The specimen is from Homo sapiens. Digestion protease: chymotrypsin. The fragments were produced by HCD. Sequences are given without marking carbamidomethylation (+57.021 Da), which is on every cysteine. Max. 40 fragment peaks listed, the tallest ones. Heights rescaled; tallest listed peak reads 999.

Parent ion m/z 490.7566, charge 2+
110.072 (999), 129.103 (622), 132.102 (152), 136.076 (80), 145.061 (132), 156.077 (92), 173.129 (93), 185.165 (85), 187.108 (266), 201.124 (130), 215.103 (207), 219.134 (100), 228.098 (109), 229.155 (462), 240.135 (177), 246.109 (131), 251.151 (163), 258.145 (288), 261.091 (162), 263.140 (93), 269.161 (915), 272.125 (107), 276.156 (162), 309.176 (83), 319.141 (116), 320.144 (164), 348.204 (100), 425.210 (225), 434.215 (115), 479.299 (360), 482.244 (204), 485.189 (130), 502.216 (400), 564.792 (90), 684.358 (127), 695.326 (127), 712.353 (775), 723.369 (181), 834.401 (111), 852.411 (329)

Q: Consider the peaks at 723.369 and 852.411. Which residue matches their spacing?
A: gap=129.042; residue=glutamate (E); residue mass=129.043

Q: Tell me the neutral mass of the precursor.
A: The neutral mass is 979.499 Da, from (m/z − 1.00728) × 2.

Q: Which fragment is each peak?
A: y1 +L at 132.102 | y2 +H at 269.161 | y4 +PI at 479.299 | y6 +ED at 723.369 | y7 +E at 852.411 | b2 +KE at 258.145 | b4 +ED at 502.216 | b6 +PI at 712.353 | b7++ +H at 425.210 | y2-H2O at 251.151 | y7-H2O at 834.401 | b2-H2O at 240.135 | b4-NH3 at 485.189 | b6-NH3 at 695.326 | a6 at 684.358 | parent-NH3++ at 482.244 | PIH internal at 348.204 | immonium H at 110.072

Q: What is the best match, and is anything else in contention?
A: KEEDPIHL (almost certain)